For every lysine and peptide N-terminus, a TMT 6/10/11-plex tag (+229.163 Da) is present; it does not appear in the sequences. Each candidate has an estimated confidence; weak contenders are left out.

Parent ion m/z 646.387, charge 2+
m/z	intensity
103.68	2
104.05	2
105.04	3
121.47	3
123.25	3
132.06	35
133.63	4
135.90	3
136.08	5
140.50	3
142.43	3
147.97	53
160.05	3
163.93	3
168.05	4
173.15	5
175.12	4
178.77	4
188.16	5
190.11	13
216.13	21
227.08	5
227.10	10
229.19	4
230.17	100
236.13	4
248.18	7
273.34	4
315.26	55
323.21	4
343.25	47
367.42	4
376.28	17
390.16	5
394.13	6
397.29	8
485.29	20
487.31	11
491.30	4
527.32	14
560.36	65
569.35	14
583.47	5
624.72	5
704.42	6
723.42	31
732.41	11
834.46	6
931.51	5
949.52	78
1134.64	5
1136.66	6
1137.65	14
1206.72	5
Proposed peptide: LPEYPSK (0.70)
Peak labels:
| m/z | ion |
|---|---|
| 136.08 | immonium Y |
| 227.10 | PE internal |
| 230.17 | cleaved tag |
| 315.26 | a(1) |
| 343.25 | b(1) |
| 376.28 | y(1) |
| 390.16 | PEY internal |
| 560.36 | y(3) |
| 569.35 | b(3) |
| 704.42 | a(4) |
| 723.42 | y(4) |
| 732.41 | b(4) |
| 834.46 | y(5)-18 |
| 931.51 | y(6)-18 |
| 949.52 | y(6) |

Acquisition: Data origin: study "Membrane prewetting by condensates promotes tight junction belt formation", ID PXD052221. Species: Canis lupus familiaris. The sample: strain: MDCK-II. Enzyme used for proteolysis: trypsin. Instrument used: Orbitrap Fusion Lumos.